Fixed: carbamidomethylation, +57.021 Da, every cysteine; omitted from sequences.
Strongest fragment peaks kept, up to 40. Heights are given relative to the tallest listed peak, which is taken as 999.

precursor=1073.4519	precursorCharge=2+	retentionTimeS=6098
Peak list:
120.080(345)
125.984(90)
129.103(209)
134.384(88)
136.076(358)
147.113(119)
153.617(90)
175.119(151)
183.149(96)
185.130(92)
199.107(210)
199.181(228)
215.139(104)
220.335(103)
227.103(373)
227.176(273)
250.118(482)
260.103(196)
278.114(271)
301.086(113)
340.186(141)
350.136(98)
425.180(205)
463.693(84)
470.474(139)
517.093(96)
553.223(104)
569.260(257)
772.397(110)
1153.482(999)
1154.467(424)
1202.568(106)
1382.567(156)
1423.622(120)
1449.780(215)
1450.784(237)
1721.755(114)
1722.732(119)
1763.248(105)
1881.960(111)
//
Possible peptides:
1. NYFPEINDPELTCSMCR | leaning
Peak labels:
1153.482 y9+
250.118 a2+
227.103 int(PE)
136.076 Imm-Y
120.080 Imm-F
278.114 b2+
569.260 int(PEIND)
199.107 int(PE-CO)
425.180 b3+
260.103 b2-H2O+
1382.567 y11+
175.119 y1+
340.186 int(PEI)
1721.755 y14+
215.139 int(LT)
553.223 y4+

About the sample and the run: Digestion of the proteins employed trypsin. Instrument: Q Exactive, HCD.